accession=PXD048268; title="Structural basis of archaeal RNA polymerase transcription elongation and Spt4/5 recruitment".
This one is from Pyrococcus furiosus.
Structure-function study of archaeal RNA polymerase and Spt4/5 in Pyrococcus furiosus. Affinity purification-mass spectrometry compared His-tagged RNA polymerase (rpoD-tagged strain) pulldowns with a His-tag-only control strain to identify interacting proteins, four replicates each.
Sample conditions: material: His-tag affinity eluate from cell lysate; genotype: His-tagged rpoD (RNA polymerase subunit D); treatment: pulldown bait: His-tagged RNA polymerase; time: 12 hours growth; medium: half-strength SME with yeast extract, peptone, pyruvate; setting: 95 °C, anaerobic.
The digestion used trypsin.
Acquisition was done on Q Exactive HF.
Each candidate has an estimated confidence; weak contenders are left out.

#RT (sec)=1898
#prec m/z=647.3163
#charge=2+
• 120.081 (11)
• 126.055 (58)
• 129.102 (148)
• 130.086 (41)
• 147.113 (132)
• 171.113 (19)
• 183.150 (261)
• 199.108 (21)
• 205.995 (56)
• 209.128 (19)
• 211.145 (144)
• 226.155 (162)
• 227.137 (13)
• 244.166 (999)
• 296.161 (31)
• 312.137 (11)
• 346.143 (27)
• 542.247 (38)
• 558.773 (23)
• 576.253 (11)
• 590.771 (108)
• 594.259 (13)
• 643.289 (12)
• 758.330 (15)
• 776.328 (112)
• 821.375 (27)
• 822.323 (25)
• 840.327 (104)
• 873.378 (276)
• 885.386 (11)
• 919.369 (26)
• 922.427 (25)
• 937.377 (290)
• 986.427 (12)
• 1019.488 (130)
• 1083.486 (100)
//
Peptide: IPPTM(ox)FTMDPK (confidence 0.75); IPPTMFTM(ox)DPK (confidence 0.25)
Same sequence; the site is what is uncertain.
Taxon: Pyrococcus furiosus
Neutral mass: 1292.618 Da
Explained peaks for the first candidate:
mz,ion
244.166,y2
183.150,a2
226.155,y2-H2O
129.102,y1-H2O
211.145,b2
147.113,y1
1019.488,y9-CH4SO
590.771,y10 2+
1083.486,y9
130.086,y1-NH3
542.247,y9 2+
296.161,int(PPT)
346.143,int(PTM(ox))
558.773,y10-CH4SO 2+
199.108,int(PT)
171.113,int(PT-CO)
227.137,y2-NH3
594.259,int(PTM(ox)FT)
986.427,y8
885.386,y7
120.081,imm. F